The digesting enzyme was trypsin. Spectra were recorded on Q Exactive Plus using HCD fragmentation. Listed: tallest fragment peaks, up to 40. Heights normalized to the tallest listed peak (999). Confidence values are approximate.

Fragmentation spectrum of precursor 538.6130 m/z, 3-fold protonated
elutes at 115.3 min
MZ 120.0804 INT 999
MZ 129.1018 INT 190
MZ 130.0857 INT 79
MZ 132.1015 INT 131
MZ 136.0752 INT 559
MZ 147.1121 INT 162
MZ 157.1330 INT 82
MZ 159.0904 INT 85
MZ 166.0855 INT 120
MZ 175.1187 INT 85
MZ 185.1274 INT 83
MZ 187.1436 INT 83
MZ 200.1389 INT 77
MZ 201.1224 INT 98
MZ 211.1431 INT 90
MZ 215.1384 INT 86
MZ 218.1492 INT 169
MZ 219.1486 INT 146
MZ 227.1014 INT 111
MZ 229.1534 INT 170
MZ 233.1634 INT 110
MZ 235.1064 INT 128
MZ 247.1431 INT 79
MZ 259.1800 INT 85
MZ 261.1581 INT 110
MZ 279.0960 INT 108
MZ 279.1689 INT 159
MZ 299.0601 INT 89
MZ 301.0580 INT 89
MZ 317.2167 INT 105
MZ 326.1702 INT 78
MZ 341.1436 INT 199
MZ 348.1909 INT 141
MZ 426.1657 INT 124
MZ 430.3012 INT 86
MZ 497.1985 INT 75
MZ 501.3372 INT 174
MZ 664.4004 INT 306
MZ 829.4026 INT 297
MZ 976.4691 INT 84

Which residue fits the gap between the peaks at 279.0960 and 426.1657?
Peak-to-peak difference 147.0697; matches phenylalanine (F), residue mass 147.0684.

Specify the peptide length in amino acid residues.
Residue count: 14.

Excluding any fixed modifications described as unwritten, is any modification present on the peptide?
Yes. To report: deamidation on N2.

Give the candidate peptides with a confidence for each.
YN[Deamidated]FAPENIYALVAK [very high]

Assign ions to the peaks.
ion	m/z
immonium F	120.08
y1-H2O	129.10
y1-NH3	130.09
immonium Y	136.08
y1	147.11
internal AL-CO	157.13
internal AL	185.13
y2-H2O	200.14
y2-NH3	201.12
y2	218.15
internal PE	227.10
internal YA	235.11
b2	279.10
y3	317.22
internal PEN	341.14
internal IYA	348.19
b3	426.17
y4	430.30
b4	497.20
y5	501.34
y6	664.40

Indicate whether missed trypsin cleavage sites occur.
None.

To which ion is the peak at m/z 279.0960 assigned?
The peak at m/z 279.0960 belongs to b2, i.e. the first 2 residues (YN), charge 1+.

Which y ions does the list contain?
y1, y2, y3, y4, y5 and y6.